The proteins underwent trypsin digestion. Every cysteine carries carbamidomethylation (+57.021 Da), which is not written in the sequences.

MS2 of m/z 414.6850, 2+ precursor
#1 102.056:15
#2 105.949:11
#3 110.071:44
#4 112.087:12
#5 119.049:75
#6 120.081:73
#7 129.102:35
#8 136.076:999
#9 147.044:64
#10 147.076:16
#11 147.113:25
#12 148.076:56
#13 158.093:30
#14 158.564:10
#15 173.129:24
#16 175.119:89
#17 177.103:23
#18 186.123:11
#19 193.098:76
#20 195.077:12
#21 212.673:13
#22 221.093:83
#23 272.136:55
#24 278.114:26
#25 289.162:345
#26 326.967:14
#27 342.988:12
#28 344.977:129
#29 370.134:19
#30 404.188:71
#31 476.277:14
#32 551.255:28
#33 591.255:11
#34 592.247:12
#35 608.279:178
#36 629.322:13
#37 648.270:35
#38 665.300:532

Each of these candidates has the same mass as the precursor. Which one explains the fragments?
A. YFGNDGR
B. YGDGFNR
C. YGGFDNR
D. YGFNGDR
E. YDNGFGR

It's C: YGGFDNR.

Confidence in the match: very high
Ion assignments:
175.119 → y1
289.162 → y2
404.188 → y3
551.255 → y4
608.279 → y5
665.300 → y6
221.093 → b2
278.114 → b3
158.093 → y1-NH3
272.136 → y2-NH3
591.255 → y5-NH3
648.270 → y6-NH3
193.098 → a2
112.087 → imm. R-NH3
120.081 → imm. F
136.076 → imm. Y